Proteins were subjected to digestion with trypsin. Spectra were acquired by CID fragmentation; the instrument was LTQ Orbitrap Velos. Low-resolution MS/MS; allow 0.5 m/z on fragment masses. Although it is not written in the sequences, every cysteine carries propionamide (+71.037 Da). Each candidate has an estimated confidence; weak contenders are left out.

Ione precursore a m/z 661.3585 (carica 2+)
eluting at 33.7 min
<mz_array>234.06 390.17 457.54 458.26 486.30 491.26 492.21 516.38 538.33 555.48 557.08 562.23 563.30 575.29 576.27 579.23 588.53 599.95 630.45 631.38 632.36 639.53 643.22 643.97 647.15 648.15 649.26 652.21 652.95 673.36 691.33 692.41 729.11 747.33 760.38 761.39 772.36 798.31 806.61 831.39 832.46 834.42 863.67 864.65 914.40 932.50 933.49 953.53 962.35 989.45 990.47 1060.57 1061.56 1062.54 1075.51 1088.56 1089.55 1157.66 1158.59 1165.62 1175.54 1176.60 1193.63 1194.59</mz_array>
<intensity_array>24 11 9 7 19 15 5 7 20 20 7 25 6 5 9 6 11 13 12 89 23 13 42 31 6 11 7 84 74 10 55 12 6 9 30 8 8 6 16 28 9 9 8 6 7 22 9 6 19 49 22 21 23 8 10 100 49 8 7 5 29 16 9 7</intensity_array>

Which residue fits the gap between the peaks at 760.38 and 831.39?
gap=71.01; residue=alanine (A); residue mass=71.04

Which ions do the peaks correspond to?
1088.56 is b10+ | 631.38 is b5+ | 652.21 is parent-H2O++ | 691.33 is y7+ | 989.45 is b9+ | 1089.55 is b10+ iso1 | 760.38 is b6+ | 1175.54 is b11+ | 831.39 is b7+ | 562.23 is y6+ | 234.06 is y2+ | 632.36 is b5+ iso1 | 932.50 is b8+ | 990.47 is b9+ iso1 | 1060.57 is a10+ | 1176.60 is b11+ iso1 | 491.26 is y5+ | 692.41 is y7+ iso1 | 390.17 is y4+ | 588.53 is b11++ | 673.36 is y7-H2O+ | 832.46 is b7+ iso1 | 933.49 is b8+ iso1 | 761.39 is b6+ iso1 | 1157.66 is b11-H2O+ | 516.38 is b4+ | 914.40 is b8-H2O+ | 563.30 is y6+ iso1 | 953.53 is y9+ | 1165.62 is y11+ | 492.21 is y5+ iso1

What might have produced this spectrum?
RLVFDEATGVSK
How sure: 99%

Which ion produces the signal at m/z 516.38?
m/z 516.38 corresponds to b4+, i.e. the first 4 residues (RLVF), charge 1+.

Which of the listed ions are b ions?
b4, b5, b6, b7, b8, b9, b10 and b11.

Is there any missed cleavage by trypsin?
The missed-cleavage count is 1, with no cut after R1.

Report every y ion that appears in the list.
y2, y4, y5, y6, y7, y9 and y11.